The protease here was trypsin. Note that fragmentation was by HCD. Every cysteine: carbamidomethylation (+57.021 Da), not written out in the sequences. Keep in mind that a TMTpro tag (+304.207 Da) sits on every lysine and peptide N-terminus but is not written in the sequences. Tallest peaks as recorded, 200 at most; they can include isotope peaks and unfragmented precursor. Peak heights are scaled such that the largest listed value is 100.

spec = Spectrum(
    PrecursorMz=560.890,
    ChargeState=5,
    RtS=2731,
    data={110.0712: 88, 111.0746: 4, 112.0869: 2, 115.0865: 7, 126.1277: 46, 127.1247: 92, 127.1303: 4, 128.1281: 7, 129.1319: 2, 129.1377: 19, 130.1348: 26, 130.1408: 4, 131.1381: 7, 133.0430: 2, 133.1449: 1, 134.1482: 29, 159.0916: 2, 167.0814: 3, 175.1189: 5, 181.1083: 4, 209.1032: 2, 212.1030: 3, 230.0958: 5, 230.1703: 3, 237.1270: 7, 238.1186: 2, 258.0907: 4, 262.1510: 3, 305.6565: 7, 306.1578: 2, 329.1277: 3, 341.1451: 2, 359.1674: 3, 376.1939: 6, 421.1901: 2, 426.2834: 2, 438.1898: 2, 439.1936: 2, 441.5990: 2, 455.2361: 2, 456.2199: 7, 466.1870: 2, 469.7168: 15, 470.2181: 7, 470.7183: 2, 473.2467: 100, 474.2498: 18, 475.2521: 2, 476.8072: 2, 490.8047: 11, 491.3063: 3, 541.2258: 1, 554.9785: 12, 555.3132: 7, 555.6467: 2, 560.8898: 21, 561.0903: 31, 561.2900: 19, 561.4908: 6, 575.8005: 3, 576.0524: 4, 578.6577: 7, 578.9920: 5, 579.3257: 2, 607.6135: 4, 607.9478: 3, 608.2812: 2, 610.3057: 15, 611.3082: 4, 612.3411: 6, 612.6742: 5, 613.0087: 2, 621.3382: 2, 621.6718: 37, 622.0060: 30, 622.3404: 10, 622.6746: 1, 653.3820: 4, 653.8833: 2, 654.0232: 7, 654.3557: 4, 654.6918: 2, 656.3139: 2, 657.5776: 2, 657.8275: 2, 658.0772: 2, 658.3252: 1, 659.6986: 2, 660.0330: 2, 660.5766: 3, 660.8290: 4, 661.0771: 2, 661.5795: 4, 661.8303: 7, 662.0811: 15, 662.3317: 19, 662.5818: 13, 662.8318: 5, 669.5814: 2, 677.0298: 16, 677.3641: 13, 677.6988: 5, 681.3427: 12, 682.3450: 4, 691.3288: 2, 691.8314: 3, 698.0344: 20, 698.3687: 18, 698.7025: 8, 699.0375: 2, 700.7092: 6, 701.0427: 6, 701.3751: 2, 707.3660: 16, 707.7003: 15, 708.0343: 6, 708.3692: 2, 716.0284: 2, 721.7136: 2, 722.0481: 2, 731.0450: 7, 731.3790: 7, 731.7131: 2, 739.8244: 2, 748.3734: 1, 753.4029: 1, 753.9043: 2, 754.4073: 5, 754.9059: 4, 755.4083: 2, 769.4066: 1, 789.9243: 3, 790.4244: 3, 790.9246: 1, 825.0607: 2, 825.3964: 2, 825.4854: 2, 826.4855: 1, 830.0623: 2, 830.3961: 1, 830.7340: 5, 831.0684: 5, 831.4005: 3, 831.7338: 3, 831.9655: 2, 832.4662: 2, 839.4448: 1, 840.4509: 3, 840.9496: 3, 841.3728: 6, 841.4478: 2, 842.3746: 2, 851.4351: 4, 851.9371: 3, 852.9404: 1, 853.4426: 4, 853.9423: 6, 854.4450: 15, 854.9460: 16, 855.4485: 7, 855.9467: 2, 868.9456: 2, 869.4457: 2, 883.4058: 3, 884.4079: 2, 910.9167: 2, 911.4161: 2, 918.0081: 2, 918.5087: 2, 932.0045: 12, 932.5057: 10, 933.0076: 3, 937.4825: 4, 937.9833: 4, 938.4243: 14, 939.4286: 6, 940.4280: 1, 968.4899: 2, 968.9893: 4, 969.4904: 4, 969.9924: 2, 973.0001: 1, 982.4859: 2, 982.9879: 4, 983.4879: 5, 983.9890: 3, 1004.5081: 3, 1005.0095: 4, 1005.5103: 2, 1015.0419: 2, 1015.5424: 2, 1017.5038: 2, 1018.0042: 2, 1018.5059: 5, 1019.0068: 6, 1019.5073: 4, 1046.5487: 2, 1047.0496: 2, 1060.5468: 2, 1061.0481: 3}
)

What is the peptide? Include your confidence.
NKEWRPQDAEPCAHPNSR
Conf.: 0.99
Lower-ranked matches: -

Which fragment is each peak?
y4 473.2467, tag reporter 127.1247, imm. H 110.0712, tag reporter 126.1277, b10+++ 621.6718, precursor^5 isotope 561.0903, b10+++ isotope 622.0060, tag reporter 134.1482, tag reporter 130.1348, precursor^5 560.8898, tag reporter 129.1377, precursor^5 2nd isotope 561.2900, y4 isotope 474.2498, b12+++ 707.3660, y5 610.3057, y8++ 469.7168, b12+++ isotope 707.7003, y8 938.4243, y6 681.3427, b10++ 932.0045, b8+++ 554.9785, b3++ 490.8047, b10++ isotope 932.5057, b10+++ 2nd isotope 622.3404, y4++ 237.1270, b11+++ 654.0232, tag reporter 131.1381, y8++ isotope 470.2181, b8+++ isotope 555.3132, tag reporter 128.1281, b13+++ 731.0450, b9+++ 578.6577, y4-NH3 456.2199, b13+++ isotope 731.3790, y5++ 305.6565, y7 841.3728, b12+++ 2nd isotope 708.0343, y8 isotope 939.4286, y3 376.1939, precursor^5 3rd isotope 561.4908, b9+++ isotope 578.9920, int PC-CO 230.0958, y1 175.1189, b11+++ isotope 654.3557, tag reporter 127.1303, int PC 258.0907, y5 isotope 611.3082, imm. H isotope 111.0746, y6 isotope 682.3450, int AH-CO 181.1083, y15+++ 607.6135, tag reporter 130.1408, b5-NH3++ 653.3820, b10++ 2nd isotope 933.0076, int PN 212.1030, b3++ isotope 491.3063, b12++ isotope 1061.0481, y3-NH3 359.1674, y15+++ isotope 607.9478, int PCA 329.1277, y2 262.1510, b11+++ 2nd isotope 654.6918, b13+++ 2nd isotope 731.7131, b12++ 1060.5468, y4-H2O 455.2361, b8++ 831.9655, imm. C(cam) 133.0430, b9+++ 2nd isotope 579.3257, y4 2nd isotope 475.2521, int AH 209.1032, y15+++ 2nd isotope 608.2812, imm. W 159.0916, b5-NH3++ isotope 653.8833, b8+++ 2nd isotope 555.6467, imm. R-NH3 112.0869, b2++ 426.2834, y7++ 421.1901, y7 isotope 842.3746, b8++ isotope 832.4662, b5+++ 441.5990, y8++ 2nd isotope 470.7183, b12+++ 3rd isotope 708.3692, y13++ 739.8244, int PCAH 466.1870, tag reporter 129.1319, y15++ 910.9167, int AHP 306.1578, int PQD 341.1451, y15++ isotope 911.4161, tag reporter 133.1449, y8 2nd isotope 940.4280, int PQDAE 541.2258, b10+++ 3rd isotope 622.6746

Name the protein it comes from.
Phosphoenolpyruvate carboxykinase, cytosolic [GTP] (Pck1, Q9Z2V4, Mus musculus), residues 388 to 405.

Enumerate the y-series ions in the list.
y1, y2, y3, y4, y5, y6, y7, y8, y13 and y15.

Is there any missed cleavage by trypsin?
No cut occurred after K2, so the count is 1.